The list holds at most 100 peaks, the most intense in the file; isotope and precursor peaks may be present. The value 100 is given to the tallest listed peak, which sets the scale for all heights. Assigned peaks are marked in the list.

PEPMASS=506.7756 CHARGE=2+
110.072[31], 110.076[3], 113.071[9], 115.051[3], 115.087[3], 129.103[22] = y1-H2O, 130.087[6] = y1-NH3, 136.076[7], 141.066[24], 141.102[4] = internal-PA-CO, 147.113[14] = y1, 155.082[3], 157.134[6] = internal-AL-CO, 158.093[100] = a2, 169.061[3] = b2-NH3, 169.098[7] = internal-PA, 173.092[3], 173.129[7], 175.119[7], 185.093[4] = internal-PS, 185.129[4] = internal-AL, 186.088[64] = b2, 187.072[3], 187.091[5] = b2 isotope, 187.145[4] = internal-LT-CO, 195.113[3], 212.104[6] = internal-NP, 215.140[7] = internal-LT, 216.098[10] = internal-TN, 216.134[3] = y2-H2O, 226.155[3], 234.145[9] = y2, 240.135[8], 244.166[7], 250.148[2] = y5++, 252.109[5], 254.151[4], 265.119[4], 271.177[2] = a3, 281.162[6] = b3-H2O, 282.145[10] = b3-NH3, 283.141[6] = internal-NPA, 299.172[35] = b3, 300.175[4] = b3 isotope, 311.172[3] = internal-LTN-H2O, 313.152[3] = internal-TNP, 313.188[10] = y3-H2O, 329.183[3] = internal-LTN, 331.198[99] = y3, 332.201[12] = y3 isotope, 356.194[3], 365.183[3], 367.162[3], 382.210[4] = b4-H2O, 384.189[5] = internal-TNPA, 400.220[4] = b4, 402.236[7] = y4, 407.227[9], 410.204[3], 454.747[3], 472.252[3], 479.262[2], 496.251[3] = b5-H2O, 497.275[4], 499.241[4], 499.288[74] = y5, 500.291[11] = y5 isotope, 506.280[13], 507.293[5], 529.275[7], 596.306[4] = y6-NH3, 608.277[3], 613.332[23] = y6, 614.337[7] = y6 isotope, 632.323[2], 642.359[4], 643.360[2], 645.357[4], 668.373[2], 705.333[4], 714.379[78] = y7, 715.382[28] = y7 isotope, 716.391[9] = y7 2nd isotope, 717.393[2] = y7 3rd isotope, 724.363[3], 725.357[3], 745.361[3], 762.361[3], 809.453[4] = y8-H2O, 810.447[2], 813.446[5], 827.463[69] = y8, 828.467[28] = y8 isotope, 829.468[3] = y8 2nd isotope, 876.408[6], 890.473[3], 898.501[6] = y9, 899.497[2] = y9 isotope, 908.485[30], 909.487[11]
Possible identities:
1) NALTNPAPSK: high, 99%
PTMs: none
Calculated mass: 1011.5349 Da
Error: +1.7 ppm
Cleavages seen: 9 of 9
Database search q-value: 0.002
Protein match: Mitochondrial antiviral-signaling protein (MAVS, Q7Z434)
Protein positions: 339-348
Measured neutral mass: 1011.537 Da
Stretches of unproven order: none

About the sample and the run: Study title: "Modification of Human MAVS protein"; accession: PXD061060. Organism: Homo sapiens. Sample details: strain: HEK293; material: immunoprecipitated MAVS protein gel band; genotype: MAVS overexpression (plasmid transfection); time: 24 h after transfection; extract: MAVS immunoprecipitation, in-gel trypsin digest. enzyme=trypsin. The instrument in this experiment was Orbitrap Exploris 480; ions were fragmented by HCD.